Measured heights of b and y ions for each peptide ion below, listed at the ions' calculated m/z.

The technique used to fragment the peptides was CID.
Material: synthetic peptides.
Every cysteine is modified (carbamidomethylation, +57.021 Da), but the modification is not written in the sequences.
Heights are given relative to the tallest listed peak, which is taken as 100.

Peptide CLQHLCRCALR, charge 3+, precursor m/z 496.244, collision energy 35
productMz 607.306 i 100 annotation y9^2
productMz 543.276 i 70 annotation y8^2
productMz 484.731 i 55 annotation b7^2
productMz 474.747 i 36 annotation y7^2
productMz 418.205 i 33 annotation y6^2
productMz 402.181 i 14 annotation b3
productMz 663.848 i 10 annotation y10^2
productMz 274.122 i 9 annotation b2
productMz 338.190 i 6 annotation y5^2
productMz 175.119 i 5 annotation y1
productMz 656.807 i 5 annotation b10^2
productMz 652.324 i 5 annotation b5
productMz 600.265 i 5 annotation b9^2
productMz 519.271 i 5 annotation y4
productMz 539.240 i 4 annotation b4
productMz 359.240 i 3 annotation y3
productMz 564.747 i 2 annotation b8^2
productMz 288.203 i 2 annotation y2
productMz 812.354 i 1 annotation b6
productMz 835.403 i 1 annotation y6
productMz 675.372 i 1 annotation y5
productMz 406.681 i 1 annotation b6^2
productMz 260.139 i 1 annotation y4^2
productMz 270.123 i 1 annotation b4^2
productMz 326.665 i 1 annotation b5^2
productMz 180.124 i 1 annotation y3^2
productMz 1199.523 i 1 annotation b9

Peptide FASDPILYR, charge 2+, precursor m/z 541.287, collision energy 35
productMz 863.462 i 100 annotation y7
productMz 661.403 i 73 annotation y5
productMz 421.172 i 39 annotation b4
productMz 219.113 i 38 annotation b2
productMz 776.430 i 16 annotation y6
productMz 338.182 i 10 annotation y2
productMz 451.266 i 10 annotation y3
productMz 306.145 i 8 annotation b3
productMz 331.205 i 7 annotation y5^2
productMz 744.393 i 7 annotation b7
productMz 175.119 i 6 annotation y1
productMz 934.499 i 5 annotation y8
productMz 907.456 i 4 annotation b8
productMz 631.309 i 4 annotation b6
productMz 564.350 i 3 annotation y4
productMz 432.235 i 3 annotation y7^2
productMz 467.753 i 2 annotation y8^2
productMz 518.225 i 2 annotation b5

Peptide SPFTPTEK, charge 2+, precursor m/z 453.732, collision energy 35
productMz 410.216 i 100 annotation y7^2
productMz 722.372 i 88 annotation y6
productMz 474.256 i 52 annotation y4
productMz 575.304 i 51 annotation y5
productMz 361.690 i 25 annotation y6^2
productMz 185.092 i 21 annotation b2
productMz 332.160 i 15 annotation b3
productMz 433.208 i 14 annotation b4
productMz 760.351 i 3 annotation b7
productMz 819.425 i 2 annotation y7
productMz 147.113 i 1 annotation y1
productMz 377.203 i 1 annotation y3
productMz 276.155 i 1 annotation y2
productMz 631.309 i 1 annotation b6
productMz 237.632 i 1 annotation y4^2
productMz 530.261 i 1 annotation b5
productMz 288.155 i 1 annotation y5^2

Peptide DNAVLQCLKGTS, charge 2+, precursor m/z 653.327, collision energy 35
productMz 600.806 i 100 annotation b11^2
productMz 906.471 i 36 annotation y8
productMz 1042.535 i 19 annotation b9
productMz 793.387 i 17 annotation y7
productMz 400.183 i 16 annotation b4
productMz 301.114 i 16 annotation b3
productMz 595.814 i 14 annotation y11^2
productMz 665.329 i 13 annotation y6
productMz 914.440 i 12 annotation b8
productMz 392.214 i 12 annotation y4
productMz 513.267 i 11 annotation b5
productMz 641.325 i 10 annotation b6
productMz 1005.540 i 8 annotation y9
productMz 230.077 i 8 annotation b2
productMz 1099.556 i 7 annotation b10
productMz 550.282 i 7 annotation b10^2
productMz 801.356 i 6 annotation b7
productMz 505.298 i 4 annotation y5
productMz 538.792 i 4 annotation y10^2
productMz 521.771 i 4 annotation b9^2
productMz 1076.577 i 3 annotation y10
productMz 264.119 i 3 annotation y3
productMz 503.273 i 1 annotation y9^2
productMz 1200.604 i 1 annotation b11
productMz 207.098 i 1 annotation y2
productMz 397.197 i 1 annotation y7^2
productMz 333.168 i 1 annotation y6^2
productMz 1190.620 i 1 annotation y11

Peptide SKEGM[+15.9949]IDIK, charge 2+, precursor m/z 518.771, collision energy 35
productMz 777.345 i 100 annotation b7
productMz 260.197 i 65 annotation y2
productMz 821.407 i 44 annotation y7
productMz 692.365 i 19 annotation y6
productMz 216.134 i 12 annotation b2
productMz 890.429 i 9 annotation b8
productMz 345.177 i 7 annotation b3
productMz 475.255 i 3 annotation y8^2
productMz 375.224 i 3 annotation y3
productMz 488.308 i 3 annotation y4
productMz 662.318 i 3 annotation b6
productMz 635.343 i 2 annotation y5
productMz 549.234 i 1 annotation b5
productMz 147.113 i 1 annotation y1
productMz 389.176 i 1 annotation b7^2
productMz 402.198 i 1 annotation b4
productMz 201.603 i 1 annotation b4^2
productMz 445.718 i 1 annotation b8^2
productMz 244.658 i 1 annotation y4^2
productMz 411.207 i 1 annotation y7^2
productMz 318.175 i 1 annotation y5^2
productMz 275.121 i 1 annotation b5^2
productMz 949.502 i 1 annotation y8

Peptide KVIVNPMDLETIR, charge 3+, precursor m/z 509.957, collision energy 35
productMz 746.404 i 100 annotation y6
productMz 518.293 i 57 annotation y4
productMz 326.213 i 55 annotation b6^2
productMz 449.247 i 48 annotation b8^2
productMz 389.251 i 44 annotation y3
productMz 554.366 i 42 annotation b5
productMz 570.310 i 39 annotation b10^2
productMz 391.733 i 38 annotation b7^2
productMz 487.752 i 30 annotation y8^2
productMz 631.377 i 26 annotation y5
productMz 440.323 i 26 annotation b4
productMz 700.384 i 23 annotation y12^2
productMz 620.834 i 23 annotation b11^2
productMz 651.419 i 20 annotation b6
productMz 594.308 i 20 annotation y10^2
productMz 897.486 i 19 annotation b8
productMz 316.192 i 15 annotation y5^2
productMz 288.203 i 13 annotation y2
productMz 544.774 i 11 annotation y9^2
productMz 677.376 i 10 annotation b12^2
productMz 782.459 i 10 annotation b7
productMz 373.706 i 9 annotation y6^2
productMz 175.119 i 9 annotation y1
productMz 341.255 i 6 annotation b3
productMz 439.226 i 2 annotation y7^2
productMz 1010.570 i 2 annotation b9
productMz 259.650 i 2 annotation y4^2
productMz 228.171 i 1 annotation b2
productMz 277.687 i 1 annotation b5^2
productMz 877.445 i 1 annotation y7
productMz 974.498 i 1 annotation y8
productMz 195.129 i 1 annotation y3^2
productMz 171.131 i 1 annotation b3^2
productMz 1187.609 i 1 annotation y10
productMz 505.789 i 1 annotation b9^2
productMz 1088.541 i 1 annotation y9
productMz 1139.613 i 1 annotation b10
productMz 1240.661 i 1 annotation b11

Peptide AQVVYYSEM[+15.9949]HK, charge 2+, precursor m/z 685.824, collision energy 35
productMz 973.408 i 100 annotation y7
productMz 810.345 i 56 annotation y6
productMz 1072.477 i 56 annotation y8
productMz 586.276 i 45 annotation y9^2
productMz 299.171 i 32 annotation b3
productMz 1171.545 i 30 annotation y9
productMz 647.282 i 30 annotation y5
productMz 811.398 i 15 annotation b7
productMz 398.240 i 13 annotation b4
productMz 200.103 i 12 annotation b2
productMz 561.303 i 11 annotation b5
productMz 536.742 i 9 annotation y8^2
productMz 560.250 i 7 annotation y4
productMz 431.207 i 7 annotation y3
productMz 724.366 i 6 annotation b6
productMz 1224.535 i 6 annotation b10
productMz 487.208 i 5 annotation y7^2
productMz 650.306 i 5 annotation y10^2
productMz 940.441 i 2 annotation b8
productMz 1087.476 i 2 annotation b9
productMz 284.172 i 1 annotation y2
productMz 405.676 i 1 annotation y6^2

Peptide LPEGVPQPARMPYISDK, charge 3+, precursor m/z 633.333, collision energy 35
productMz 701.861 i 100 annotation y12^2
productMz 844.427 i 74 annotation y15^2
productMz 779.906 i 49 annotation y14^2
productMz 892.954 i 23 annotation y16^2
productMz 589.305 i 14 annotation y10^2
productMz 496.277 i 13 annotation b5
productMz 876.443 i 7 annotation b16^2
productMz 751.395 i 5 annotation y13^2
productMz 625.319 i 4 annotation y5
productMz 340.187 i 4 annotation b3
productMz 211.144 i 3 annotation b2
productMz 349.172 i 2 annotation y3
productMz 397.208 i 2 annotation b4
productMz 1177.603 i 2 annotation y10
productMz 722.372 i 1 annotation y6
productMz 775.413 i 1 annotation b14^2
productMz 721.388 i 1 annotation b7
productMz 653.335 i 1 annotation y11^2
productMz 505.260 i 1 annotation y8^2
productMz 718.871 i 1 annotation b13^2
productMz 462.256 i 1 annotation y4
productMz 1009.514 i 1 annotation y8
productMz 853.412 i 1 annotation y7
productMz 262.140 i 1 annotation y2
productMz 593.329 i 1 annotation b6
productMz 818.929 i 1 annotation b15^2
productMz 313.163 i 1 annotation y5^2
productMz 427.210 i 1 annotation y7^2
productMz 889.478 i 1 annotation b9
productMz 1402.715 i 1 annotation y12
productMz 637.340 i 1 annotation b12^2
productMz 1045.579 i 1 annotation b10
productMz 1080.551 i 1 annotation y9
productMz 1273.672 i 1 annotation b12
productMz 1305.662 i 1 annotation y11

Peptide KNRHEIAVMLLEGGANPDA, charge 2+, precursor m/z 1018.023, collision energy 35
productMz 973.499 i 100 annotation b18^2
productMz 867.459 i 96 annotation b16^2
productMz 665.348 i 82 annotation b5
productMz 601.258 i 80 annotation y7
productMz 536.305 i 39 annotation b4
productMz 948.537 i 38 annotation b8
productMz 1434.789 i 34 annotation b12
productMz 1305.746 i 32 annotation b11
productMz 1079.578 i 28 annotation b9
productMz 1192.662 i 27 annotation b10
productMz 849.469 i 20 annotation b7
productMz 915.986 i 18 annotation b17^2
productMz 810.438 i 17 annotation b15^2
productMz 778.432 i 16 annotation b6
productMz 956.468 i 16 annotation y10
productMz 540.293 i 15 annotation b9^2
productMz 653.377 i 15 annotation b11^2
productMz 487.215 i 14 annotation y5
productMz 717.898 i 11 annotation b12^2
productMz 843.384 i 10 annotation y9
productMz 1087.509 i 10 annotation y11
productMz 730.300 i 9 annotation y8
productMz 746.409 i 8 annotation b13^2
productMz 544.236 i 8 annotation y6
productMz 1619.869 i 8 annotation b15
productMz 399.246 i 7 annotation b3
productMz 1733.911 i 7 annotation b16
productMz 302.135 i 6 annotation y3
productMz 774.919 i 5 annotation b14^2
productMz 1491.810 i 5 annotation b13
productMz 1548.832 i 5 annotation b14
productMz 416.178 i 4 annotation y4
productMz 1636.800 i 4 annotation y16
productMz 896.954 i 3 annotation y17^2
productMz 1186.577 i 3 annotation y12
productMz 1370.698 i 3 annotation y14
productMz 1257.614 i 3 annotation y13
productMz 1792.901 i 1 annotation y17
productMz 1906.944 i 1 annotation y18
productMz 1499.741 i 1 annotation y15

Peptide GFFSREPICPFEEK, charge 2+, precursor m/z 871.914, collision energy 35
productMz 1094.509 i 100 annotation b9
productMz 649.319 i 84 annotation y5
productMz 934.478 i 71 annotation b8
productMz 809.350 i 56 annotation y6
productMz 1467.673 i 53 annotation b12
productMz 724.341 i 47 annotation b6
productMz 1019.487 i 38 annotation y8
productMz 798.861 i 36 annotation b13^2
productMz 769.869 i 29 annotation y12^2
productMz 595.299 i 27 annotation b5
productMz 843.403 i 25 annotation y13^2
productMz 1338.630 i 25 annotation b11
productMz 696.335 i 22 annotation y11^2
productMz 1596.715 i 19 annotation b13
productMz 734.340 i 18 annotation b12^2
productMz 1148.529 i 16 annotation y9
productMz 552.266 i 14 annotation y4
productMz 276.155 i 13 annotation y2
productMz 405.198 i 12 annotation y3
productMz 411.201 i 12 annotation b7^2
productMz 596.284 i 11 annotation b10^2
productMz 669.819 i 8 annotation b11^2
productMz 352.166 i 8 annotation b3
productMz 1391.662 i 7 annotation y11
productMz 1191.562 i 5 annotation b10
productMz 547.758 i 5 annotation b9^2
productMz 439.198 i 4 annotation b4
productMz 922.434 i 3 annotation y7
productMz 1304.630 i 3 annotation y10
productMz 510.247 i 2 annotation y8^2
productMz 1538.731 i 2 annotation y12

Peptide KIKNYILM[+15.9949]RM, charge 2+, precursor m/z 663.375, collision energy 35
productMz 542.786 i 100 annotation y8^2
productMz 599.328 i 80 annotation y9^2
productMz 956.469 i 79 annotation y7
productMz 566.279 i 76 annotation y4
productMz 842.426 i 53 annotation y6
productMz 1084.564 i 46 annotation y8
productMz 510.799 i 31 annotation b8^2
productMz 1176.692 i 31 annotation b9
productMz 679.363 i 29 annotation y5
productMz 370.281 i 20 annotation b3
productMz 453.195 i 18 annotation y3
productMz 242.186 i 17 annotation b2
productMz 760.472 i 16 annotation b6
productMz 873.556 i 15 annotation b7
productMz 1020.591 i 14 annotation b8
productMz 1197.648 i 10 annotation y9
productMz 484.324 i 6 annotation b4
productMz 306.159 i 6 annotation y2
productMz 324.197 i 2 annotation b5^2

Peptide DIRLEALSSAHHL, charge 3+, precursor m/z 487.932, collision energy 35
productMz 449.753 i 100 annotation b8^2
productMz 651.321 i 67 annotation y6
productMz 698.383 i 61 annotation b6
productMz 564.289 i 36 annotation y5
productMz 406.220 i 31 annotation y3
productMz 406.237 i 31 annotation b7^2
productMz 326.164 i 30 annotation y6^2
productMz 665.847 i 26 annotation b12^2
productMz 811.467 i 22 annotation b7
productMz 477.257 i 18 annotation y4
productMz 382.706 i 15 annotation y7^2
productMz 627.346 i 13 annotation b5
productMz 349.695 i 10 annotation b6^2
productMz 282.648 i 10 annotation y5^2
productMz 617.339 i 10 annotation y11^2
productMz 269.161 i 8 annotation y2
productMz 418.225 i 7 annotation y8^2
productMz 229.118 i 6 annotation b2
productMz 597.317 i 5 annotation b11^2
productMz 898.499 i 4 annotation b8
productMz 385.219 i 4 annotation b3
productMz 764.405 i 4 annotation y7
productMz 314.177 i 3 annotation b5^2
productMz 498.303 i 2 annotation b4
productMz 239.132 i 2 annotation y4^2
productMz 539.288 i 2 annotation y10^2
productMz 835.442 i 2 annotation y8
productMz 493.269 i 1 annotation b9^2
productMz 1056.568 i 1 annotation b10
productMz 1193.627 i 1 annotation b11
productMz 985.531 i 1 annotation b9
productMz 528.788 i 1 annotation b10^2

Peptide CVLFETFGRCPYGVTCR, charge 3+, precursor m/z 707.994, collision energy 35
productMz 931.937 i 100 annotation y15^2
productMz 875.395 i 32 annotation y14^2
productMz 613.282 i 29 annotation y10^2
productMz 801.861 i 25 annotation y13^2
productMz 737.340 i 19 annotation y12^2
productMz 592.287 i 15 annotation y5
productMz 852.403 i 12 annotation y7
productMz 1012.434 i 12 annotation y8
productMz 686.816 i 11 annotation y11^2
productMz 584.771 i 10 annotation y9^2
productMz 373.190 i 9 annotation b3
productMz 535.266 i 9 annotation y4
productMz 635.789 i 9 annotation b10^2
productMz 426.705 i 8 annotation y7^2
productMz 260.106 i 8 annotation b2
productMz 843.892 i 7 annotation b14^2
productMz 555.774 i 6 annotation b9^2
productMz 520.259 i 6 annotation b4
productMz 755.350 i 5 annotation y6
productMz 506.721 i 5 annotation y8^2
productMz 765.847 i 5 annotation b12^2
productMz 649.301 i 4 annotation b5
productMz 684.315 i 4 annotation b11^2
productMz 897.417 i 4 annotation b7
productMz 954.439 i 3 annotation b8
productMz 436.197 i 3 annotation y3
productMz 1270.571 i 3 annotation b10
productMz 894.416 i 3 annotation b15^2
productMz 1110.540 i 3 annotation b9
productMz 981.472 i 3 annotation y16^2
productMz 974.431 i 2 annotation b16^2
productMz 750.349 i 2 annotation b6
productMz 378.179 i 1 annotation y6^2
productMz 1225.557 i 1 annotation y10
productMz 268.136 i 1 annotation y4^2
productMz 218.602 i 1 annotation y3^2